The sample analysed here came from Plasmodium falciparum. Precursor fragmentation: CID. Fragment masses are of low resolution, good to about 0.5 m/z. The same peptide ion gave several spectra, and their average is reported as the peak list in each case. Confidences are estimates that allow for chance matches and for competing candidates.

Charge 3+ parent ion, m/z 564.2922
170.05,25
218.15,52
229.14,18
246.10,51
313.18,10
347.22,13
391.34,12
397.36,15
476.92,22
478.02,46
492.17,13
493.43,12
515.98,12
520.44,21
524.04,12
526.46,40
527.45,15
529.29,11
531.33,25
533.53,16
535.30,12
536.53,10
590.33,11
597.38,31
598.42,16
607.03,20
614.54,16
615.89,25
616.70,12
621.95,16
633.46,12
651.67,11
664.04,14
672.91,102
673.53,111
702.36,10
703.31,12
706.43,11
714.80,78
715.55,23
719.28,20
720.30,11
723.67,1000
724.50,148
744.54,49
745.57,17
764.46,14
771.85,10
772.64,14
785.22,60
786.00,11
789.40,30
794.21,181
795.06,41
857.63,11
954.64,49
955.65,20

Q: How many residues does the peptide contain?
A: Number of residues: 14.

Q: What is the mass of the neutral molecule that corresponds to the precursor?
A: Subtract 1.00728 from the m/z and multiply the result by 3: 1689.855 Da.

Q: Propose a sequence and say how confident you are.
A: NMTNEFPLFTVLHK
Assignment confidence: confident

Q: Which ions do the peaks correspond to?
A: {"y5": 597.38, "y6": 744.54, "y8": 954.64, "y8^2": 478.02, "y10^2": 615.89, "y11^2": 672.91, "y12^2": 723.67, "y13^3": 526.46, "b2": 246.10, "a2": 218.15, "y5 iso1": 598.42, "y6 iso1": 745.57, "y8 iso1": 955.65}

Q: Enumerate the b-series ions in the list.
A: b2.